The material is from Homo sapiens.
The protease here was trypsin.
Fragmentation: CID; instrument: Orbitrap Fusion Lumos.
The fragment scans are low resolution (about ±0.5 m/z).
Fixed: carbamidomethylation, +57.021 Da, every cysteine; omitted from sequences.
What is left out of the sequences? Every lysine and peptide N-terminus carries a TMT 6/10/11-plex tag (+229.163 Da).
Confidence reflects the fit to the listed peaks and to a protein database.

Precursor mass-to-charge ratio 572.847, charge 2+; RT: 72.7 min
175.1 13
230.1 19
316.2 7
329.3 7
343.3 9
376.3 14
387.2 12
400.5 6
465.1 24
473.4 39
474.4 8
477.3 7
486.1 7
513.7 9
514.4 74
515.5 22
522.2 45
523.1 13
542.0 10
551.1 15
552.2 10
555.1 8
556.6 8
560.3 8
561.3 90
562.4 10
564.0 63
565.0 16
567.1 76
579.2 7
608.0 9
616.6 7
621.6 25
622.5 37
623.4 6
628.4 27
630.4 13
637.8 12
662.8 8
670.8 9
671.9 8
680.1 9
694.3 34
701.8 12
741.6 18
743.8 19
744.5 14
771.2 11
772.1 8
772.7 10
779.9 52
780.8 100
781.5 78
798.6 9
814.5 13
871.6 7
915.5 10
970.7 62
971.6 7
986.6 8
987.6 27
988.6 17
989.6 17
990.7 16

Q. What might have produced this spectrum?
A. TALILGGDR
Posterior probability: 99%

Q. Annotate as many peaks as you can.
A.
175.1 → y1
329.3 → y3-H2O
387.2 → y4-NH3
564.0 → prec-H2O++
628.4 → b4
630.4 → y6
741.6 → b5
798.6 → b6
814.5 → y8
970.7 → b8
971.6 → b8 isotope

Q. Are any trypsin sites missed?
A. Zero missed sites.